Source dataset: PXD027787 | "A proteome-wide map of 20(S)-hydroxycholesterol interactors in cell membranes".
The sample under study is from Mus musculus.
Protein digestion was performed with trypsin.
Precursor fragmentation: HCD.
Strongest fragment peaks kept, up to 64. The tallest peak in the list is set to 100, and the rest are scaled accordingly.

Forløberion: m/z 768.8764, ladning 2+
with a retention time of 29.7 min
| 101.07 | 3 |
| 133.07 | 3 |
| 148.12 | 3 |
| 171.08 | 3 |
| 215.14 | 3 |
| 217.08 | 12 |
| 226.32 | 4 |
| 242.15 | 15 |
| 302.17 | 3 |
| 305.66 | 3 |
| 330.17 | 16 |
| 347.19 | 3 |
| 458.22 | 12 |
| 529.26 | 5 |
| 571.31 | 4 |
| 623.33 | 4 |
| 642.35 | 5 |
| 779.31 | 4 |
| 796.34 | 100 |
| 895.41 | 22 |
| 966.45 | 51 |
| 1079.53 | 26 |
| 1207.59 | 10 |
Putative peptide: TDIQIAVPSGC[+57.0215]YGR
Est. probability: 90%
Chemical formula: C65H105N19O22S; Precursor mass error: -1.3 ppm; Matched intensity: 90%; Cleavages seen: 6 of 13; Order not fixed by the main ion series: T1-D2, P8-R14
Ion assignments:
y7 796.34
y9 966.45
y10 1079.53
y8 895.41
b3 330.17
int. IQ 242.15
b4 458.22
b2 217.08
y11 1207.59
b6 642.35
b5 571.31
y7-NH3 779.31
a3 302.17
immonium Q 101.07